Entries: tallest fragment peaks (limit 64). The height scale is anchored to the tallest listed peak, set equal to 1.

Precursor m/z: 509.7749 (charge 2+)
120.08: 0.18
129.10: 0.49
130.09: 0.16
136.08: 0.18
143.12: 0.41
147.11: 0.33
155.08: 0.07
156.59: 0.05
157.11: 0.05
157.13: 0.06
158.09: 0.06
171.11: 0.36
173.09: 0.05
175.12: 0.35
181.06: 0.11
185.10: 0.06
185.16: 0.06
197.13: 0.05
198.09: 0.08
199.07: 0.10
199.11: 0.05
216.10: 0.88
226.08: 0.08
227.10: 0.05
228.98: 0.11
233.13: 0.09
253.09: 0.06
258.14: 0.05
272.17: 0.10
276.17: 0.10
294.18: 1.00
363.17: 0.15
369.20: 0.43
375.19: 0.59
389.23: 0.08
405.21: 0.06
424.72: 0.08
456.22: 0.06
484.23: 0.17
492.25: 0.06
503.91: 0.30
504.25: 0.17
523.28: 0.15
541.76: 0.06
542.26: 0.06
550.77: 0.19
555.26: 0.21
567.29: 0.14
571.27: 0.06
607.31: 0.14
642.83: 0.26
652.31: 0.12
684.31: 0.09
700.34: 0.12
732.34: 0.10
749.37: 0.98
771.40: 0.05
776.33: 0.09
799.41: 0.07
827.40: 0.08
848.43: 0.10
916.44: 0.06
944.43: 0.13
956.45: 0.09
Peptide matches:
1. GIVPENHPR, probability 99%
Mods: none; Molecular formula: C44H71N15O13; Error: -0.3 ppm; Cleavages seen: 6 of 8; Order not fixed by the main ion series: G1-I2, N6-H7
What each peak is: 143.12 = a2+, 157.11 = y1-H2O+, 158.09 = y1-NH3+, 171.11 = b2+, 175.12 = y1+, 272.17 = y2+, 375.19 = y6++, 424.72 = y7++, 523.28 = y4+, 652.31 = y5+, 732.34 = y6-NH3+, 749.37 = y6+, 827.40 = b8-NH3+, 848.43 = y7+

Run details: The sample: organism: Metallosphaera javensis; material: whole cells; treatment: none (host monoculture). The protease used was trypsin. Spectra from Orbitrap Exploris 480, fragmentation method HCD.